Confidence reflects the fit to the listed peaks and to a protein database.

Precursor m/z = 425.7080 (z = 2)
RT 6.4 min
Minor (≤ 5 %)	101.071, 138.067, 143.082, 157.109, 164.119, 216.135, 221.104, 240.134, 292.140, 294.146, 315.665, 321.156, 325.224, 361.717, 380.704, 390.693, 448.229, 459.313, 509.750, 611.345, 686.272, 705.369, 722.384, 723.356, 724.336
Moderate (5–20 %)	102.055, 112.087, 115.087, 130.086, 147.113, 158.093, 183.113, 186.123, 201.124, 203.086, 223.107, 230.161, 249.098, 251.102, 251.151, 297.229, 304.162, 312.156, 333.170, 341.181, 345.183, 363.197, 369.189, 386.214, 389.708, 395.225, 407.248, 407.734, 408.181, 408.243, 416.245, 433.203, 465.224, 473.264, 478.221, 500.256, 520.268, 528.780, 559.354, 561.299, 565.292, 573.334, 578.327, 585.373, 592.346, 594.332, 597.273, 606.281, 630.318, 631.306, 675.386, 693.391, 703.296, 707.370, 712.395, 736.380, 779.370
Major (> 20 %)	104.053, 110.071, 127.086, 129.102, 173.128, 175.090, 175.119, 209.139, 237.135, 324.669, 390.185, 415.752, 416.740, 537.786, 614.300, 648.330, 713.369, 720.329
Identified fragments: y1 = 175.12, y2 = 304.16, y3 = 433.20, y4 = 561.30, y5 = 648.33, y5++ = 324.67, y6 = 779.37, y6++ = 390.19, b2 = 203.09, y1-H2O = 157.11, y1-NH3 = 158.09, y5-H2O = 630.32, y5-NH3 = 631.31, y5-H2O++ = 315.67, a2 = 175.09, immonium E = 102.06, immonium M = 104.05, immonium R-NH3 = 112.09
Candidate: AMSKEER (confident, 99%)
Error: -0.0 ppm
Matched intensity: 25%
Backbone bonds with an ion: 6 of 6
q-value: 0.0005
Protein match: Glyceraldehyde-3-phosphate dehydrogenase (Amuc_1417, B2UKW7)
Location: 19-25

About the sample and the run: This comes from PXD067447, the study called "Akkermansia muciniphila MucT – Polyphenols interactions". Species of origin: Akkermansia muciniphila ATCC BAA-835. Conditions of this sample: strain: MucT (ATCC BAA-835); material: cells; medium: basal medium; treatment: vehicle control; time: 21 h. The digest was prepared with trypsin. The instrument was Orbitrap Exploris 480, and the fragmentation method was HCD.